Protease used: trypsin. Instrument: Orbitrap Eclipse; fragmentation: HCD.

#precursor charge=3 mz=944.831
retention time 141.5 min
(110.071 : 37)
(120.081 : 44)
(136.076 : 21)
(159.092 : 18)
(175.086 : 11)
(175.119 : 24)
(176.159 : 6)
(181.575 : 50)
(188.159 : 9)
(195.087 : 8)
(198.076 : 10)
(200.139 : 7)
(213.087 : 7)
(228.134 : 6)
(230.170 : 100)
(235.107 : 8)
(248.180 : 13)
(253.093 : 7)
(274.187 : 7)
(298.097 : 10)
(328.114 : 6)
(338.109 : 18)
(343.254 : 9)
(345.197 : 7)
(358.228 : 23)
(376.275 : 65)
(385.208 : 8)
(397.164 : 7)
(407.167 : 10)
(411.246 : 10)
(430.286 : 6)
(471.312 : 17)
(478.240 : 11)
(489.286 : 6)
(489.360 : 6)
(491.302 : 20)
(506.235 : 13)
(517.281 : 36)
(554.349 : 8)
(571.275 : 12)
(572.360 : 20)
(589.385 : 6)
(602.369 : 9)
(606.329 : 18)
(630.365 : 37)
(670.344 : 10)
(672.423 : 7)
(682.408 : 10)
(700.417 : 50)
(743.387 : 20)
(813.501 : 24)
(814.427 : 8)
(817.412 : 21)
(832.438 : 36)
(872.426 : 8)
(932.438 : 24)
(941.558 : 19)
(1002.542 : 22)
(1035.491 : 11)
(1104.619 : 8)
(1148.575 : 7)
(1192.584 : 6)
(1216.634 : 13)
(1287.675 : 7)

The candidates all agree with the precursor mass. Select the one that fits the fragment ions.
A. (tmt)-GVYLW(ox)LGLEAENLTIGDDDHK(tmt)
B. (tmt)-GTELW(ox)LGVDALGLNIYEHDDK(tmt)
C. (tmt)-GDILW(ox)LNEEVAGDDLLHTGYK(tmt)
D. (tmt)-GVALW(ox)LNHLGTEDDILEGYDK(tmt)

Which one? B, (tmt)-GTELW(ox)LGVDALGLNIYEHDDK(tmt). Tally of matched b and y ions: 2 for A, 13 for B, 1 for C and 2 for D.

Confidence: 90%
Identified fragments: 376.275 -> y1, 491.302 -> y2, 606.329 -> y3, 743.387 -> y4, 872.426 -> y5, 1035.491 -> y6, 1148.575 -> y7, 517.281 -> b3, 630.365 -> b4, 832.438 -> b5, 1002.542 -> b7, 1216.634 -> b9, 1287.675 -> b10, 814.427 -> b5-H2O, 489.286 -> a3, 602.369 -> a4, 385.208 -> internal LGVD, 110.071 -> imm(H), 136.076 -> imm(Y), 159.092 -> imm(W), 230.170 -> tag ion